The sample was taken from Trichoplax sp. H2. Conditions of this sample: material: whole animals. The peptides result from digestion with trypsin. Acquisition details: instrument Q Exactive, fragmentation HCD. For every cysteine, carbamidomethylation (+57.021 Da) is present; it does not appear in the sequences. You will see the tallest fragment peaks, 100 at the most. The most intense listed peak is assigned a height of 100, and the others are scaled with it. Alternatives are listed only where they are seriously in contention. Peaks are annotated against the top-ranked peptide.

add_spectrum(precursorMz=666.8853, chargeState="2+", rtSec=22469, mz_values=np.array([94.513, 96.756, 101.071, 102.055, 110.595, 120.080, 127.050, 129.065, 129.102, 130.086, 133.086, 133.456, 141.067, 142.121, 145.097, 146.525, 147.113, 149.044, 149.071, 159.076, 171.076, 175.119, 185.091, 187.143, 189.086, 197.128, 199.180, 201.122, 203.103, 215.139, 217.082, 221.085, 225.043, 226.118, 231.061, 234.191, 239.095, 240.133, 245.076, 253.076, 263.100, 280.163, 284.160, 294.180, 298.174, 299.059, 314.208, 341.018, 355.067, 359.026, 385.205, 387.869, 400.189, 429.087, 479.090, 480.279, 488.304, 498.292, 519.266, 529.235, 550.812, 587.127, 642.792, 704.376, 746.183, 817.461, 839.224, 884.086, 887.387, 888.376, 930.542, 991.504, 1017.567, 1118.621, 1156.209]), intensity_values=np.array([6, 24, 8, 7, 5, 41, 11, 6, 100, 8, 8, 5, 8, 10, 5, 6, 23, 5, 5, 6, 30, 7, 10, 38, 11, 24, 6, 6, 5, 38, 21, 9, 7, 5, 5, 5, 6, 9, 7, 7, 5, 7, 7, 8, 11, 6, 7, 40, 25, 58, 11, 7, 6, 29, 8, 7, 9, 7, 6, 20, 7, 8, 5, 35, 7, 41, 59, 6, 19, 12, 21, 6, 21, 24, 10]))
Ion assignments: 129.10 [y1-H2O], 817.46 [y7], 215.14 [b2], 187.14 [a2], 704.38 [y6], 197.13 [b2-H2O], 1118.62 [y10], 147.11 [y1], 1017.57 [y9], 930.54 [y8], 298.17 [b3-H2O], 385.21 [b4-H2O], 488.30 [y4], 130.09 [y1-NH3], 102.06 [Imm-E], 498.29 [b5-H2O], 550.81 [y10-H2O 2+]
Peptide: LTTSLITDVIEK
Confidence in the match: 0.99
Modifications: none
Theoretical neutral mass: 1331.7548 Da
Backbone bonds with an ion: 7 of 11
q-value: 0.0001
Residues whose order the peaks leave open: L1-T2, T7-D8, V9-E11